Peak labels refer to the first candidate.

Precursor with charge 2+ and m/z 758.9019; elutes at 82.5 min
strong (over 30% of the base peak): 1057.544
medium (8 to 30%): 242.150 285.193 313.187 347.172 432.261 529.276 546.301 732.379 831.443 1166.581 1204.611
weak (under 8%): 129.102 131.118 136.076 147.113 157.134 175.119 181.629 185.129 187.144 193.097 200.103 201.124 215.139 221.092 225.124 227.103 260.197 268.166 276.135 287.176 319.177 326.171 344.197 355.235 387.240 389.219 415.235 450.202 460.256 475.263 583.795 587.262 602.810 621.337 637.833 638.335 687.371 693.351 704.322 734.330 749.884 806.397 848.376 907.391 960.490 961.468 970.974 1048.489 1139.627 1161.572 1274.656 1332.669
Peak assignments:
y10+ 1057.544
b3+ 242.150
y7+ 732.379
y10++ 529.276
y11+ 1204.611
a5+ 432.261
b4+ 313.187
internal AGAF 347.172
a4+ 285.193
y8+ 831.443
y6+ 546.301
y11++ 602.810
b5+ 460.256
y13+ 1332.669
y5+ 475.263
y9+ 960.490
b2+ 185.129
internal PEV 326.171
internal PE 227.103
internal GAF 276.135
internal AGA 200.103
a2+ 157.134
y1+ 175.119
y12++ 638.335
y14-H2O++ 693.351
Suggested sequence: LAGAFPEVWAGSVGR
Match confidence: very strong
Modified residues: none | Formula: C70H105N19O19 | Monoisotopic mass: 1515.7834 Da | Mass error: +3.8 ppm | Explained intensity: 66% | Cleavages seen: 10 of 14 | Stretches of unproven order: L1-A2, G11-G14
Probably co-isolated: LQLLSNLFHGMDK (2+), giving y1+ 147.113, b3+ 355.235, y4+ 450.202, y5+ 587.262, y6+ 734.330, y9+ 1048.489, y10+ 1161.572, y11+ 1274.656

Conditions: In terms of species, the sample is from Cricetulus griseus. Sample conditions: strain: CHO-K1GS (non-antibody producing); material: cell pellet; medium: CD FortiCHO with 4 mM L-glutamine; treatment: cycloheximide before harvest; dose: 100 µg/ml for 5 min; time: 96 h (exponential phase). Peptides were produced with trypsin as the protease. Fragmentation by HCD; spectra measured on Orbitrap Eclipse.